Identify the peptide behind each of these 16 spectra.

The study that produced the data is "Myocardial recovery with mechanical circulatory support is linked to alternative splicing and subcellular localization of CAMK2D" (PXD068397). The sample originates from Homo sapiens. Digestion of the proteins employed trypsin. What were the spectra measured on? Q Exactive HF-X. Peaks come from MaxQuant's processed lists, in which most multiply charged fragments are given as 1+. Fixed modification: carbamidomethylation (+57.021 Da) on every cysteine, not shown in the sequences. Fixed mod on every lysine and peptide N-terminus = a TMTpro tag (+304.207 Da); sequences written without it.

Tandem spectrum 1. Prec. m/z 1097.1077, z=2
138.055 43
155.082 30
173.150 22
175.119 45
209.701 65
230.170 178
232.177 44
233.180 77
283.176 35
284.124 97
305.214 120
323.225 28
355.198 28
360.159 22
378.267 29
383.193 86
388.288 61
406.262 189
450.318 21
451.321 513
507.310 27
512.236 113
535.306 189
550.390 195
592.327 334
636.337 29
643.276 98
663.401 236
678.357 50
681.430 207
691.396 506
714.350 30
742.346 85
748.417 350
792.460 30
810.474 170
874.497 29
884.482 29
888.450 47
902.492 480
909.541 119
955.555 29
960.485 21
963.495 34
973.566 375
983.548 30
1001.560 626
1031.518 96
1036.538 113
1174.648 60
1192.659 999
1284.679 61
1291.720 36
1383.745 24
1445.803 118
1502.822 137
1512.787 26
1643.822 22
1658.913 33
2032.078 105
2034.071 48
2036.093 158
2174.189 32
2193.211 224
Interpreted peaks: y8 (1192.659), b8 (1001.560), y1 (451.321), b4 (691.396), b7 (902.492), a8 (973.566), b5 (748.417), b3 (592.327), a4 (663.401), parent (2193.211), y3 (681.430), y2 (550.390), b1 (406.262), b2 (535.306), y4 (810.474), y12 (1502.822), whole tag (305.214), y5 (909.541), y11 (1445.803), int PGEVE (512.236), int PGEVEM (643.276), int PGE (284.124), int VPGE (383.193), b11 (1284.679), y8-H2O (1174.648), y9 (1291.720), y14 (1658.913), y4-H2O (792.460), int GP (155.082), b8-H2O (983.548), a1 (378.267), b7-H2O (884.482), a7 (874.497), a2 (507.310), b13 (1512.787), b12 (1383.745), b14 (1643.822), int VEM (360.159)
First choice: TEGVGPGVPGEVEMVK - very strong
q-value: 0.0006 | Precursor neutral mass: 2192.201 Da | Residues the ladder does not order: P6-G7, P9-E11

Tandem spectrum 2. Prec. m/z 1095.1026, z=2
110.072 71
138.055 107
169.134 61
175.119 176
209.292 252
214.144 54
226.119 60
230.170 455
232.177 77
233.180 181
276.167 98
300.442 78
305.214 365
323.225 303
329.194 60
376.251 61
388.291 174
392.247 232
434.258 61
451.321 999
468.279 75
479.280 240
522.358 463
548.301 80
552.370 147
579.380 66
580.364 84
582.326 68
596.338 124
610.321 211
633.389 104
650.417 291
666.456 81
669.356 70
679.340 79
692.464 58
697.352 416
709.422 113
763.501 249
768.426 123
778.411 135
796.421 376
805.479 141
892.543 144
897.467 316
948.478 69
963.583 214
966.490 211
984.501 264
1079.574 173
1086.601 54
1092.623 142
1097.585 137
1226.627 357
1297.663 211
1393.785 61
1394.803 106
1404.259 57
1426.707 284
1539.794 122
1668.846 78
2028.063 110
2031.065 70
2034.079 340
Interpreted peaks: y1 (451.321), y2 (522.358), b4 (697.352), b5 (796.421), whole tag (305.214), b9 (1226.627), b6 (897.467), y3 (650.417), b11 (1426.707), b7 (984.501), y4 (763.501), b2 (479.280), b1 (392.247), y6 (963.583), b3 (610.321), b10 (1297.663), b7-H2O (966.490), b8-H2O (1079.574), y5 (892.543), y7 (1092.623), b8 (1097.585), b5-H2O (778.411), a5 (768.426), b12 (1539.794), y3-NH3 (633.389), b4-H2O (679.340), a4 (669.356), a3 (582.326), y10 (1393.785), parent-NH3++ (1086.601)
First choice: SSMSVTSLEAELQAK - very strong
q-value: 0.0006 | Precursor neutral mass: 2188.191 Da | Residues the ladder does not order: none

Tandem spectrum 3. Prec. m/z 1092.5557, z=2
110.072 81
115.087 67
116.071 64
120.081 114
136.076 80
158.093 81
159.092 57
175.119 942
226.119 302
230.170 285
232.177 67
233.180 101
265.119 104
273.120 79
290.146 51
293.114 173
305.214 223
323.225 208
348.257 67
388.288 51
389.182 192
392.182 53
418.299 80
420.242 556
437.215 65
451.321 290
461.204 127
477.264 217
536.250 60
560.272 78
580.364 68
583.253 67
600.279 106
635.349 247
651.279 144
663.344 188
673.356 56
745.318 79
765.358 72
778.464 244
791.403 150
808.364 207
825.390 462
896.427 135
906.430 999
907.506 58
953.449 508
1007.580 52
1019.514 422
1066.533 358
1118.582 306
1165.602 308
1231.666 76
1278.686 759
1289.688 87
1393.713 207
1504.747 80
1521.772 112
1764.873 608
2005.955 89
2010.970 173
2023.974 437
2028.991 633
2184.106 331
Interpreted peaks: b5 (906.430), y1 (175.119), y11 (1278.686), y15 (1764.873), b1 (420.242), y8 (953.449), y6 (825.390), b6 (1019.514), y9 (1066.533), parent (2184.106), y10 (1165.602), b7 (1118.582), int PQ (226.119), a3 (635.349), whole tag (305.214), b2 (477.264), y6-NH3 (808.364), y12 (1393.713), int PQY (389.182), b3 (663.344), b4 (791.403), int PQYFD (651.279), y7 (896.427), F immonium (120.081), y13 (1521.772), y4 (600.279), y1-NH3 (158.093), Y immonium (136.076), y13-NH3 (1504.747), y2-NH3 (273.120), b8 (1231.666), y4-NH3 (583.253), y3 (437.215), int PQYF (536.250), W immonium (159.092), y2 (290.146)
First choice: DGWQDIVIGAPQYFDR - very strong
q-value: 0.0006 | Precursor neutral mass: 2183.097 Da | Residues the ladder does not order: P11-Q12

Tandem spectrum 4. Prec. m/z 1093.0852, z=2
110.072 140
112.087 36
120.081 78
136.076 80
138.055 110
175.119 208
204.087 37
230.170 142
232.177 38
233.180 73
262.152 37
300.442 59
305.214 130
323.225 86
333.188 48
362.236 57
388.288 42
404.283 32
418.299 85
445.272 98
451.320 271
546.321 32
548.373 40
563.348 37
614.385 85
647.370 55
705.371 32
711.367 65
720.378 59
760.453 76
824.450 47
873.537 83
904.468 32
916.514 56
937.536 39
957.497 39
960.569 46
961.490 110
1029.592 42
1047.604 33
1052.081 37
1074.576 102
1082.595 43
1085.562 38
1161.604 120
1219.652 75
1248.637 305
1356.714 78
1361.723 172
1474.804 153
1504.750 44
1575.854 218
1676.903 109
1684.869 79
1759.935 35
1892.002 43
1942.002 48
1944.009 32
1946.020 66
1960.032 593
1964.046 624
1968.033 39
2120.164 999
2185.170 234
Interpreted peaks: y12 (1248.637), parent (2185.170), y15 (1575.854), y1 (175.119), y13 (1361.723), y14 (1474.804), whole tag (305.214), y11 (1161.604), y9 (961.490), y16 (1676.903), y10 (1074.576), b2-CH4SO (445.272), b6-CH4SO (873.537), b5-CH4SO (760.453), b4 (711.367), b1 (362.236), b4-CH4SO (647.370), y3 (333.188), b5 (824.450), b7-CH4SO (960.569), b6 (937.536), y2 (262.152), R-NH3 immonium (112.087), y17-CH4SO (1759.935), b8-CH4SO (1047.604), y6 (705.371), y8 (904.468), b3-CH4SO (546.321)
First choice: GM(+15.99)TTLLSSLGAQCVIASR - very strong
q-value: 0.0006 | Precursor neutral mass: 2184.156 Da | Residues the ladder does not order: A11-Q12, C13-I15

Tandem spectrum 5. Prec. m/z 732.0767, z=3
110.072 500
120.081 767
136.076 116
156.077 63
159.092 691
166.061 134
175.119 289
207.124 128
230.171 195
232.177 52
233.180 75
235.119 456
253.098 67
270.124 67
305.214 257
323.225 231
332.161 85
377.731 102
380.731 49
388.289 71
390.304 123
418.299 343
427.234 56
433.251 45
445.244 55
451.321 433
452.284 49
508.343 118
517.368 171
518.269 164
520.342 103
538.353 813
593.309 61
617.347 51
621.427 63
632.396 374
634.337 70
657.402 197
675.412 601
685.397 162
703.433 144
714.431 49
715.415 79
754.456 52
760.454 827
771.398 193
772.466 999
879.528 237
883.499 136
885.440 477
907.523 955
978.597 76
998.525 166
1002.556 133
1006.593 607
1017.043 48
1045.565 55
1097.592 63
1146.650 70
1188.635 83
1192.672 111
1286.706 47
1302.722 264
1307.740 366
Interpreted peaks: y4 (772.466), b6 (907.523), b5 (760.454), y2 (538.353), F immonium (120.081), W immonium (159.092), b7 (1006.593), y3 (675.412), H immonium (110.072), int PH (235.119), y1 (451.321), b3 (632.396), b1 (418.299), whole tag (305.214), a6 (879.528), y3-H2O (657.402), b2 (517.368), b4 (703.433), y5-H2O (883.499), y6 (1002.556), int PH-CO (207.124), a1 (390.304), b8 (1192.672), y2-H2O (520.342), y4-H2O++ (377.731), y7 (1188.635), a7 (978.597), y4-H2O (754.456)
First choice: LVDAGFVWTEPHSK - very strong
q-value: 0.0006 | Precursor neutral mass: 2193.208 Da | Residues the ladder does not order: T9-E10

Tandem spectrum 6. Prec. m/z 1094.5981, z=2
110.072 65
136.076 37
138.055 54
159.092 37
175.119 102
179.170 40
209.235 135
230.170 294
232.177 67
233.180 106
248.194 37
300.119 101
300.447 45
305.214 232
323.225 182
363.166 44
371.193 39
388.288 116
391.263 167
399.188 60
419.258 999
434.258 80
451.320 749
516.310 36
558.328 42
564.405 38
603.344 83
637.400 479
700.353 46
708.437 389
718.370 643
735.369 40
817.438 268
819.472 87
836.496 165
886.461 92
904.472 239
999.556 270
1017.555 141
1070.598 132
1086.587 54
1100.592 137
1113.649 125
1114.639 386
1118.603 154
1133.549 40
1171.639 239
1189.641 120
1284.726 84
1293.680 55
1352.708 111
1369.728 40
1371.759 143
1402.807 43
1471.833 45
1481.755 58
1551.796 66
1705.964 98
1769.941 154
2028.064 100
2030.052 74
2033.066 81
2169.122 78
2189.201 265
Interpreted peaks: b1 (419.258), y1 (451.320), b4 (718.370), y2 (637.400), y3 (708.437), y5 (999.556), b5 (817.438), y7 (1171.639), b6 (904.472), whole tag (305.214), a1 (391.263), y4 (836.496), b8 (1118.603), y13 (1769.941), y9 (1371.759), b7 (1017.555), b8-H2O (1100.592), y6 (1070.598), b9 (1189.641), b10 (1352.708), int PSD (300.119), b6-H2O (886.461), y4-NH3 (819.472), y8 (1284.726), b3 (603.344), b12 (1551.796), int PSDV (399.188), b4-H2O (700.353), int AYQ (363.166), W immonium (159.092), Y immonium (136.076), b2 (516.310)
First choice: NPSDVSLTAYQAWK - very strong
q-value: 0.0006 | Precursor neutral mass: 2187.182 Da | Residues the ladder does not order: none

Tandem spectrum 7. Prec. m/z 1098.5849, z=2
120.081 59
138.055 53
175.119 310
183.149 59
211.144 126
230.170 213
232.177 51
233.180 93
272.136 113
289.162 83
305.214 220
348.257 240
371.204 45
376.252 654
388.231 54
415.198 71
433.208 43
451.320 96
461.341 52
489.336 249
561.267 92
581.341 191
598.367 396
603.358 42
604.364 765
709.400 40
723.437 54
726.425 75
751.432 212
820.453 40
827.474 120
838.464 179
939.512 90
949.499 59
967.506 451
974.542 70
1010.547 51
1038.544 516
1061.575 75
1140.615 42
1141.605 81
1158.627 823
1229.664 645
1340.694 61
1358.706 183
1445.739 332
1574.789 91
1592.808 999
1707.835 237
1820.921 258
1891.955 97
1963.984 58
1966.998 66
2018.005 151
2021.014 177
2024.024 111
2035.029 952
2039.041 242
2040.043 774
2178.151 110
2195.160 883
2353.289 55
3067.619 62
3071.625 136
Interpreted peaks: y14 (1592.808), y10 (1158.627), b3 (604.364), b1 (376.252), y11 (1229.664), b7 (1038.544), b6 (967.506), y5 (598.367), y13 (1445.739), y1 (175.119), y16 (1820.921), b2 (489.336), a1 (348.257), y15 (1707.835), whole tag (305.214), b4 (751.432), y5-NH3 (581.341), y12 (1358.706), b5 (838.464), int PL (211.144), y7 (827.474), y2-NH3 (272.136), int PSFTQ (561.267), y14-H2O (1574.789), a6 (939.512), y2 (289.162), y10-NH3 (1141.605), y6 (726.425), y9 (1061.575), y8 (974.542), y12-H2O (1340.694), b6-H2O (949.499), F immonium (120.081), int PL-CO (183.149), y3 (388.231), a4 (723.437), a2 (461.341), a7 (1010.547), y3-NH3 (371.204), int PSFT (433.208), y10-H2O (1140.615), b5-H2O (820.453), y6-NH3 (709.400)
First choice: ALDFSEAPSFTQPLVNR - very strong
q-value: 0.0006 | Precursor neutral mass: 2195.155 Da | Residues the ladder does not order: P13-L14

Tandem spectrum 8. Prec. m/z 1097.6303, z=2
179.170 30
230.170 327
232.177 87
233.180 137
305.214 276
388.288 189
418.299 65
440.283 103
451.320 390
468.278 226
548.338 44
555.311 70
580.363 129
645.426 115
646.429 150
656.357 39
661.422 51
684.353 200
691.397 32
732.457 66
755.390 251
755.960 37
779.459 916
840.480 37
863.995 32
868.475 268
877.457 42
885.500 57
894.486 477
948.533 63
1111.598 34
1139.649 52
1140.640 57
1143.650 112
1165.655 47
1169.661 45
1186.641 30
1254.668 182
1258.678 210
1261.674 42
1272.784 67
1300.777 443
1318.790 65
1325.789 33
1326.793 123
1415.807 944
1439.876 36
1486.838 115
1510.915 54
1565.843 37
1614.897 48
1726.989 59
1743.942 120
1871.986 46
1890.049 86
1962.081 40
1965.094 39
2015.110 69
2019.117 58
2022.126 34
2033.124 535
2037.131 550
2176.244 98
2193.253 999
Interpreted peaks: b7 (1415.807), y4 (779.459), y5 (894.486), b6 (1300.777), y1 (451.320), whole tag (305.214), b5 (868.475), b4 (755.390), b1 (468.278), b3 (684.353), y2 (580.363), y6 (1326.793), b10 (1743.942), b8 (1486.838), a1 (440.283), b2 (555.311), a6 (1272.784), int ALKD (732.457), y10 (1726.989), y8 (1510.915), int LKD (661.422), b9 (1614.897), int KD (548.338), y5-NH3 (877.457), a3 (656.357), y8++ (755.960), a5 (840.480), y7 (1439.876), y3-NH3 (691.397), y10++ (863.995)
First choice: YSEALKDAQEK - very strong
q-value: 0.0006 | Precursor neutral mass: 2193.246 Da | Residues the ladder does not order: none

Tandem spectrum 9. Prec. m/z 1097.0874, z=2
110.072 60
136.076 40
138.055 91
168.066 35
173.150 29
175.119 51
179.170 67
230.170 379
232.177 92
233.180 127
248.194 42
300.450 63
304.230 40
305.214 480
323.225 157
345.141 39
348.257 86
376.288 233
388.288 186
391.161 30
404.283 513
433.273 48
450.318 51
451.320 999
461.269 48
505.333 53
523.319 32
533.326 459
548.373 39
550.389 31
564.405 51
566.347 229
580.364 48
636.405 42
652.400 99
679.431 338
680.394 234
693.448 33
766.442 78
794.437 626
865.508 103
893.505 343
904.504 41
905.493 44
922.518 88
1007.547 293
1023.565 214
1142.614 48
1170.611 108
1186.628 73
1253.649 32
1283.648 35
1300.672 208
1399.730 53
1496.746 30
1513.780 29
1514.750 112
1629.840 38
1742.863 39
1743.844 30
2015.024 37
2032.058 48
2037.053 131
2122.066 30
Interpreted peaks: y1 (451.320), b4 (794.437), b1 (404.283), whole tag (305.214), b2 (533.326), b5 (893.505), y3 (679.431), b6 (1007.547), b3 (680.394), a1 (376.288), y2 (566.347), y6 (1023.565), y8 (1300.672), b10 (1514.750), b7 (1170.611), a5 (865.508), a3 (652.400), y5 (922.518), a4 (766.442), y7 (1186.628), b9 (1399.730), a2 (505.333), a7 (1142.614), y5-NH3 (905.493), y5-H2O (904.504), Y immonium (136.076), int TQD (345.141), b12 (1742.863), y8-NH3 (1283.648), b8-H2O (1253.649), b10-H2O (1496.746), int EFN (391.161), y10 (1513.780)
First choice: VEFNVNYTQDLDK - very strong
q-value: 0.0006 | Precursor neutral mass: 2192.160 Da | Residues the ladder does not order: none

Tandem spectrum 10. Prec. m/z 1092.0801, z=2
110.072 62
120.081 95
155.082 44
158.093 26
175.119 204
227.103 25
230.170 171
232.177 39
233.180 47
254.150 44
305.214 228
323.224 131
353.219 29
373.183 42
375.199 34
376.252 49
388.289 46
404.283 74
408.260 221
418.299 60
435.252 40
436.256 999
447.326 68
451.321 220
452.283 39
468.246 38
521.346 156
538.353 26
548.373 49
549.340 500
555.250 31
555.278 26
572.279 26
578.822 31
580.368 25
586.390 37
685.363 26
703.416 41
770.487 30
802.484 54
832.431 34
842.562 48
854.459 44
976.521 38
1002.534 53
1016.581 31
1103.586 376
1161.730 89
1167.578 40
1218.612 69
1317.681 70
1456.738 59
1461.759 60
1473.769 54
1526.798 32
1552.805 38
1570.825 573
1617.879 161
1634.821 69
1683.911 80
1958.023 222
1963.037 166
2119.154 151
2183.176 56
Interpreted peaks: b1 (436.256), y15-CH4SO (1570.825), b2 (549.340), y10-CH4SO (1103.586), whole tag (305.214), a1 (408.260), y1 (175.119), a2 (521.346), F immonium (120.081), y16-CH4SO (1683.911), y12-CH4SO (1317.681), y11-CH4SO (1218.612), y15 (1634.821), b5 (802.484), y14-CH4SO (1473.769), y9-CH4SO (1002.534), int PGV (254.150), b4 (703.416), y10 (1167.578), int PGVVD (468.246), y3 (375.199), y7-CH4SO (832.431), b7 (1016.581), int PGVV (353.219), y1-NH3 (158.093), y5-CH4SO (572.279), y6-CH4SO (685.363)
First choice: MIPGVVDTGLFINM(+15.99)AER - strong
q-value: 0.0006 | Precursor neutral mass: 2182.146 Da | Residues the ladder does not order: P3-G4, V6-D7, T8-M14, A15-E16

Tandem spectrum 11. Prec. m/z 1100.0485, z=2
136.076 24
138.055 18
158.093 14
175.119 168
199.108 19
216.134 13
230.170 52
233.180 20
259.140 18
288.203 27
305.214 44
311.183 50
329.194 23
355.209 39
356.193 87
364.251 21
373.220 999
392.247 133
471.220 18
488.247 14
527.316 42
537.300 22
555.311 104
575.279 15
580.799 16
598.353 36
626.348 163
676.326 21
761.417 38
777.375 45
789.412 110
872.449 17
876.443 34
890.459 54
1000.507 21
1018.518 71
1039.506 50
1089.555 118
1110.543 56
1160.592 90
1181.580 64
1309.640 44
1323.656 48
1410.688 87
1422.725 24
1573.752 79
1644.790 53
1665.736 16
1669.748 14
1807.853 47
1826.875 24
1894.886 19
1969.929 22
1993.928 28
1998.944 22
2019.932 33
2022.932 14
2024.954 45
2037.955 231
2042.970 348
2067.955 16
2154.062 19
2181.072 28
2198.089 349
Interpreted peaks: y3 (373.220), y1 (175.119), b3 (626.348), b1 (392.247), b7 (1089.555), b4 (789.412), b2 (555.311), b8 (1160.592), y3-NH3 (356.193), y13 (1410.688), y14 (1573.752), b6 (1018.518), y11 (1181.580), y10 (1110.543), b5 (890.459), y15 (1644.790), y9 (1039.506), b9 (1323.656), y16 (1807.853), y7 (777.375), whole tag (305.214), y12 (1309.640), a2 (527.316), y3-H2O (355.209), a4 (761.417), a3 (598.353), y8 (876.443), b10 (1422.725), Y immonium (136.076), b14 (1826.875), b2-H2O (537.300), b6-H2O (1000.507), a1 (364.251), y6 (676.326), int PT (199.108), y2-NH3 (259.140), y4-NH3 (471.220), b5-H2O (872.449), y5 (575.279), y1-NH3 (158.093), y4 (488.247)
First choice: SYAYTQAAYVTTSDPTR - very strong
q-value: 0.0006 | Precursor neutral mass: 2198.082 Da | Residues the ladder does not order: P15-T16

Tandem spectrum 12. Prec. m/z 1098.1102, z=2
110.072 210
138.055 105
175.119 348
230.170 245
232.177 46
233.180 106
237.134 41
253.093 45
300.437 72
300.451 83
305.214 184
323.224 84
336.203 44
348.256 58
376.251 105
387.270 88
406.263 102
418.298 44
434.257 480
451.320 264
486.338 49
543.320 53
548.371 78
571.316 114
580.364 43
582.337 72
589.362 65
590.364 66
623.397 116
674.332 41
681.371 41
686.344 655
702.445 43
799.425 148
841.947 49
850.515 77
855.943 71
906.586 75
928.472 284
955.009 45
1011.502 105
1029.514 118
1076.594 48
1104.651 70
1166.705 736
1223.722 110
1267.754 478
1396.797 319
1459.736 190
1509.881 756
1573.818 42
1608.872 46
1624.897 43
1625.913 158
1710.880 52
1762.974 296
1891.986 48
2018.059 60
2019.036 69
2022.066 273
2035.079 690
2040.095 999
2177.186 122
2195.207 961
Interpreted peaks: parent (2195.207), y13 (1509.881), y10 (1166.705), b3 (686.344), b1 (434.257), y11 (1267.754), y1 (175.119), y12 (1396.797), b5 (928.472), H immonium (110.072), b10 (1459.736), whole tag (305.214), b4 (799.425), b6 (1029.514), y5 (623.397), b2 (571.316), b6-H2O (1011.502), a1 (406.263), y3 (387.270), y8 (906.586), a2 (543.320), y4 (486.338), int HD (253.093), int HVV (336.203), y14 (1624.897), int PYGLLH (681.371), int HV (237.134)
First choice: EHDIETPYGLLHVVIR - very strong
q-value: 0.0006 | Precursor neutral mass: 2194.206 Da | Residues the ladder does not order: P7-Y8, G9-L10, V14-I15

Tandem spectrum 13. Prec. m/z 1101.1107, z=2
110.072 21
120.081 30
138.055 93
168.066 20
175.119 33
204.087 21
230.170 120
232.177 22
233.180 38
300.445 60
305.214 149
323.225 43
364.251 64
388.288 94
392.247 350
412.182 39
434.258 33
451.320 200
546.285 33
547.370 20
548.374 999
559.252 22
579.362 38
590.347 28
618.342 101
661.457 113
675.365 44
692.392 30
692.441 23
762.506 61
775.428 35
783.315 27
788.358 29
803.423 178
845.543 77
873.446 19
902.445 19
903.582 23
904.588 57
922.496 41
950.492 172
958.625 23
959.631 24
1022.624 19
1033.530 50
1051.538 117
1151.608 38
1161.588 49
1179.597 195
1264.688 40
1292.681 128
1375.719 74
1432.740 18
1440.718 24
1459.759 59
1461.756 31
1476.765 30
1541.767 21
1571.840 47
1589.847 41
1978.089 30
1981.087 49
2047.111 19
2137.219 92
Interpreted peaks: y2 (548.374), b1 (392.247), y1 (451.320), b8 (1179.597), b5 (803.423), b6 (950.492), whole tag (305.214), b9 (1292.681), b7 (1051.538), y3 (661.457), b3 (618.342), y5-CH4SO (845.543), b10-CH4SO (1375.719), a1 (364.251), y4 (762.506), b7-H2O (1033.530), b8-H2O (1161.588), b4 (675.365), a6 (922.496), b12-CH4SO (1589.847), a9 (1264.688), int PEGQ (412.182), a8 (1151.608), a5 (775.428), b11-CH4SO (1476.765), F immonium (120.081), a3 (590.347), y6-CH4SO isotope (959.631), y6-CH4SO (958.625), int PEGQF (559.252), y6 (1022.624)
First choice: SPEGQFTQLM(+15.99)TLPK - very strong
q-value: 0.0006 | Precursor neutral mass: 2200.207 Da | Residues the ladder does not order: P2-E3

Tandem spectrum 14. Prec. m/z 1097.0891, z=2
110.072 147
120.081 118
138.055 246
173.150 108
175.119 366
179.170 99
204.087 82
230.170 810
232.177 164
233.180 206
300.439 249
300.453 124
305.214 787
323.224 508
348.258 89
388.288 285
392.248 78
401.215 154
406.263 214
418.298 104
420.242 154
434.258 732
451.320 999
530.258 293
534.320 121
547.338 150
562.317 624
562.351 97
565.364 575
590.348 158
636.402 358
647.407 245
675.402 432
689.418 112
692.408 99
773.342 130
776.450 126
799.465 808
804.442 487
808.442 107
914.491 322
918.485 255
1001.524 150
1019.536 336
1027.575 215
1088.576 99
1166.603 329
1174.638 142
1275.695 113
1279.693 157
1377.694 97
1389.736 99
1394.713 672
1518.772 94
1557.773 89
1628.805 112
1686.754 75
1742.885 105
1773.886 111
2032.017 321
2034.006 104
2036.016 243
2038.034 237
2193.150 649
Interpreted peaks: y1 (451.320), y4 (799.465), whole tag (305.214), b1 (434.258), b9 (1394.713), b2 (562.317), y2 (565.364), b4 (804.442), b3 (675.402), y3 (636.402), b6 (1019.536), b7 (1166.603), y5 (914.491), b5 (918.485), a3 (647.407), y6 (1027.575), a1 (406.263), b8 (1279.693), b6-H2O (1001.524), y7 (1174.638), a4 (776.450), a2 (534.320), F immonium (120.081), y8 (1275.695), b11 (1628.805), y9 (1389.736), parent-NH3++ (1088.576), b9-NH3 (1377.694), y10 (1518.772), b10 (1557.773)
First choice: EQLENTFLDYANK - very strong
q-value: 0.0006 | Precursor neutral mass: 2192.164 Da | Residues the ladder does not order: none

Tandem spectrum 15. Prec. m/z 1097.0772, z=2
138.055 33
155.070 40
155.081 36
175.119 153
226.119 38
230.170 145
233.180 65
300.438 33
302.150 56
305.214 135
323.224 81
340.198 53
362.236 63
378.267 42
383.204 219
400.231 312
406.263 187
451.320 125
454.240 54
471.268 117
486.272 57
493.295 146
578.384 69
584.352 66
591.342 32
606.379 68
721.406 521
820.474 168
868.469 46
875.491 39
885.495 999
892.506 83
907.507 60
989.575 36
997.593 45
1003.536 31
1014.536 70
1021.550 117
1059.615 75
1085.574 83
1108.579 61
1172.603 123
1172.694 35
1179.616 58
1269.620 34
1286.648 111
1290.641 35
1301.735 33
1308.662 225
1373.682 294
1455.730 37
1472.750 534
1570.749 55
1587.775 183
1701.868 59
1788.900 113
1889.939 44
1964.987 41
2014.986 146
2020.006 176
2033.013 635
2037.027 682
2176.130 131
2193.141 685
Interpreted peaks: y9 (885.495), parent (2193.141), y15 (1472.750), b4 (721.406), y4 (400.231), y14 (1373.682), b10 (1308.662), y4-NH3 (383.204), b1 (406.263), y16 (1587.775), b5 (820.474), y1 (175.119), b2 (493.295), whole tag (305.214), y12 (1172.603), b7 (1021.550), y5 (471.268), y13 (1286.648), y11 (1085.574), y10 (1014.536), a3 (578.384), b3 (606.379), y6 (584.352), b8 (1108.579), b6 (907.507), b9 (1179.616), int PGFLA (486.272), int PGF (302.150), y16-NH3 (1570.749), y5-NH3 (454.240), y9-NH3 (868.469), a1 (378.267), int APG (226.119), y15-NH3 (1455.730), int PG (155.081), b10-H2O (1290.641), y13-NH3 (1269.620), b7-H2O (1003.536)
First choice: TSLDVSNSAEPGFLAPGAR - very strong
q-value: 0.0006 | Precursor neutral mass: 2192.140 Da | Residues the ladder does not order: P11-F13, P16-A18

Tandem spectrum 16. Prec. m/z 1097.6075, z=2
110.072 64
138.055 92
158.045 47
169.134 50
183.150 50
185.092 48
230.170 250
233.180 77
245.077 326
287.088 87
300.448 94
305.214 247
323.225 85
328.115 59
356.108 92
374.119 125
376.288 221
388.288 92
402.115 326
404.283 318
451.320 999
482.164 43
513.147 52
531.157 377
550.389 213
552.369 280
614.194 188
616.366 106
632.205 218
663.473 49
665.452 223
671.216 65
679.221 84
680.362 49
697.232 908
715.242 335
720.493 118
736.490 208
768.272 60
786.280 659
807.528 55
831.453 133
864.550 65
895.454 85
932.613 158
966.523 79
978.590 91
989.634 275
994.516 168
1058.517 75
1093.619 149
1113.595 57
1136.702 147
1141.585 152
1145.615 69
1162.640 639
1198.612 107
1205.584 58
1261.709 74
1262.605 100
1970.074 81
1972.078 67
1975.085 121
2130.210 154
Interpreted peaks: y1 (451.320), b1 (404.283), y2 (552.369), y7 (989.634), whole tag (305.214), y3 (665.452), a1 (376.288), y4 (736.490), b6-CH4SO (994.516), y6 (932.613), b7-CH4SO (1141.585), y8 (1136.702), b5-CH4SO (831.453), b8-CH4SO (1198.612), b3-CH4SO (616.366), b8 (1262.605), b5 (895.454), b6 (1058.517), b7 (1205.584), b3 (680.362)
First choice: VM(+15.99)ETNYFGPVALTK - very strong
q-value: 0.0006 | Precursor neutral mass: 2193.200 Da | Residues the ladder does not order: M2-E3, T4-N5, P9-V10